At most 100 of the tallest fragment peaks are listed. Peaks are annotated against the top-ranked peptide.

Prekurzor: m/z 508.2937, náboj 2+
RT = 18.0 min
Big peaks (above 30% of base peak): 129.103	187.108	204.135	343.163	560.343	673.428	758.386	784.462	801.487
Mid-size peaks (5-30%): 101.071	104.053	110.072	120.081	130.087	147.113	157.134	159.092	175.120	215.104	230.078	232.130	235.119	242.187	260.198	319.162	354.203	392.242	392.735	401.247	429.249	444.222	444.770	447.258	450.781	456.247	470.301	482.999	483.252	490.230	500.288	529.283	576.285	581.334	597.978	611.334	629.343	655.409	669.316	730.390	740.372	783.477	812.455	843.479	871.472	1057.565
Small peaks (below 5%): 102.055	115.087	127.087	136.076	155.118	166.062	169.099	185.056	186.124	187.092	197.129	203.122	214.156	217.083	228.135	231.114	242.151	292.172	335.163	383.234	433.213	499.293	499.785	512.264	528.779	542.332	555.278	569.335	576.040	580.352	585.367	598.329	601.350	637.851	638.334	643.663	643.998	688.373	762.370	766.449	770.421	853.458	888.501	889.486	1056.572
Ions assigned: Q immonium = 101.071, y_1-H2O = 129.103, y_1-NH3 = 130.087, y_1 = 147.113, y_2-H2O = 186.124, a_2 = 187.108, y_2 = 204.135, internal-QL-CO = 214.156, b_2 = 215.104, internal-VQ = 228.135, internal-QL = 242.151, internal-LK = 242.187, y_3 = 319.162, b_3 = 343.163, y_7-H2O^2 = 392.242, y_7-NH3^2 = 392.735, y_7^2 = 401.247, y_4-H2O = 429.249, y_4 = 447.258, y_8^2 = 450.781, b_4 = 456.247, internal-LLKD = 470.301, precursor-H2O^2 = 499.293, precursor-NH3^2 = 499.785, y_5-H2O = 542.332, y_5 = 560.343, b_5 = 569.335, y_6 = 673.428, y_7-H2O = 783.477, y_7-NH3 = 784.462, y_7 = 801.487, b_7 = 812.455
Likeliest peptide: DVQLLKDGK [secure]
Modified residues: none; Precursor error: +1.9 ppm; Intensity explained: 59%; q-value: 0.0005; Source protein: S-layer protein (slp, Q6M088); Protein's organism: Methanococcus maripaludis

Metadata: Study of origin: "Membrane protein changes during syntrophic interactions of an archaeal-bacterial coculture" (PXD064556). The study's record names Nitratidesulfovibrio vulgaris str. Hildenborough and Methanococcus maripaludis S2. Recorded for this sample: material: whole cells; medium: CCMA medium, anaerobic, 37 °C; time: stationary phase. Proteins were digested with trypsin. Spectra were acquired by HCD fragmentation; the instrument was Orbitrap Exploris 480.